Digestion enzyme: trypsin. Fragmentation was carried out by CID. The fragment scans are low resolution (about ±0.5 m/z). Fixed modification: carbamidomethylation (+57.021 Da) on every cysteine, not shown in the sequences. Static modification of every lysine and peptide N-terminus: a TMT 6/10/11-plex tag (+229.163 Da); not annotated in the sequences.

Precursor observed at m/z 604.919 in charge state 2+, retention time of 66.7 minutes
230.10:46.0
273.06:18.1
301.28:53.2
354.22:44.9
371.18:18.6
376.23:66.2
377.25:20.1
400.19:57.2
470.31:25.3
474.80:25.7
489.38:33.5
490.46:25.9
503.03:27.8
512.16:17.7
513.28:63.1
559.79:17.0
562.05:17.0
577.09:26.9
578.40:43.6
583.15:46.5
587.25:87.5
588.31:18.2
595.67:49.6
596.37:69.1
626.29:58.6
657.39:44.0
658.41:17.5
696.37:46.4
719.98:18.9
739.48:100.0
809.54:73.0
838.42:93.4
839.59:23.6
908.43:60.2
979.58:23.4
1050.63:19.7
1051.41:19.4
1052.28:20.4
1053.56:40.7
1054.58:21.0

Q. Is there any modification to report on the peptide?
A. The answer is no.

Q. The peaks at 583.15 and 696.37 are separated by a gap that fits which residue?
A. The interval measures 113.22 and matches leucine or isoleucine (L/I), residue mass 113.08.

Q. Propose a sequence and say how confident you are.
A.
#1 AVIILVPVR	0.99

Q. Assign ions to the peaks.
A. 739.48 b5+, 838.42 b6+, 809.54 y7+, 513.28 b3+, 908.43 y8+, 626.29 b4+, 400.19 b2+, 301.28 b1+, 595.67 parent-H2O++, 583.15 y5+, 696.37 y6+, 470.31 y4+, 839.59 b6+ iso1, 371.18 y3+, 273.06 a1+

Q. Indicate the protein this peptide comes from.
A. Cysteine protease ATG4C (ATG4C, Q96DT6), residues 288 to 296.

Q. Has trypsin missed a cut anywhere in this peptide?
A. None present.

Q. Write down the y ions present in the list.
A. y3, y4, y5, y6, y7 and y8.

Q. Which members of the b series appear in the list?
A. b1, b2, b3, b4, b5 and b6.